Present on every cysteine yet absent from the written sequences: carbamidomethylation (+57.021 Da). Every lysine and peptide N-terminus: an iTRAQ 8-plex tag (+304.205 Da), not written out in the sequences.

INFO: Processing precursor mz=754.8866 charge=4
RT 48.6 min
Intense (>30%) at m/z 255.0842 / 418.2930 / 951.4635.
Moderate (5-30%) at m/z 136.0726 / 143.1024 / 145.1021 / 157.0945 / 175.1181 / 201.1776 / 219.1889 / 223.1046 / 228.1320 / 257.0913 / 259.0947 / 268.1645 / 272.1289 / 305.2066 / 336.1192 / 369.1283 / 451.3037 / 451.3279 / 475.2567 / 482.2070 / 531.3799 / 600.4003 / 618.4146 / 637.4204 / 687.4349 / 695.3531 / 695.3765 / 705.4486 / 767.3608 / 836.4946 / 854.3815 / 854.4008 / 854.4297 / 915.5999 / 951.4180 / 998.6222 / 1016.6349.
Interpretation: IISSPLTMASYGDVINVPSYESVNR
P(correct): 0.90
Alternative assignments: none close
PTMs: only the fixed ones
Calculated mass: 3015.5530 Da
Explained intensity: 51%
Backbone bonds with an ion: 11 of 24
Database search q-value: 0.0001
Explained peaks: 175.1181 is y1, 336.1192 is internal YGD, 418.2930 is b1, 475.2567 is y4, 531.3799 is b2, 600.4003 is b3-H2O, 618.4146 is b3, 687.4349 is b4-H2O, 705.4486 is b4, 767.3608 is y6, 854.4008 is y7, 915.5999 is b6, 951.4635 is y8, 998.6222 is b7-H2O, 1016.6349 is b7

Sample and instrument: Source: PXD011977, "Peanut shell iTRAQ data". Material from Arachis hypogaea was analysed. Sample details: run type: fraction series; material: shell; extract: high-pH reversed-phase peptide fraction; itraq channels: mixed treatment conditions. For digestion, trypsin was used. Spectra were acquired on TripleTOF 5600.